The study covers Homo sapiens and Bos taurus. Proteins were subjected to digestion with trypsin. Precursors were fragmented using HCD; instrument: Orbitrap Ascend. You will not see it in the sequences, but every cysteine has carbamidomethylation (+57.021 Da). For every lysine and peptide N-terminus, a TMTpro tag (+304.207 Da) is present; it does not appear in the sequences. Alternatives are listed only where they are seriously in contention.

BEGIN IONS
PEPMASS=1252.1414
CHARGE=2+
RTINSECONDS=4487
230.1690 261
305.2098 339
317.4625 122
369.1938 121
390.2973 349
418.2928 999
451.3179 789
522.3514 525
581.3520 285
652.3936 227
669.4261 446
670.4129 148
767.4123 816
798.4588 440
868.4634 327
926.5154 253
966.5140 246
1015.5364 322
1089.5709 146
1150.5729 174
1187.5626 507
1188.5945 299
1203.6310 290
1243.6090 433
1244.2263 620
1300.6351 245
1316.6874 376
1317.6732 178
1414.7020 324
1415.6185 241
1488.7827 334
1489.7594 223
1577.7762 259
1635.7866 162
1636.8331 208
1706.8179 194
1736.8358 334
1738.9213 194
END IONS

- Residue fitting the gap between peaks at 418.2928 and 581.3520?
  With a residue mass of 163.0633, tyrosine (Y) matches the gap of 163.0592.

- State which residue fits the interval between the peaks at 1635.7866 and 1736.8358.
  The two peaks differ by 101.0492; this matches threonine (T), residue mass 101.0477.

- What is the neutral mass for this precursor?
  Taking the proton mass 1.00728 off the m/z and then multiplying by 2 gives 2502.268 Da.

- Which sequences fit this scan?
  IYADTFGDINYQEFAK - confident, 99%

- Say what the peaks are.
  b1 = 418.29, b4 = 767.41, y1 = 451.32, y2 = 522.35, b8 = 1187.56, y3 = 669.43, y4 = 798.46, precursor-NH3^2 = 1243.61, y8 = 1316.69, a1 = 390.30, intact tag = 305.21, y12 = 1736.84, y10 = 1488.78, b5 = 868.46, b10 = 1414.70, b6 = 1015.54, y7 = 1203.63, b2 = 581.35, b11 = 1577.78, y5 = 926.52, b9 = 1300.64, b3 = 652.39, y11 = 1635.79, y6 = 1089.57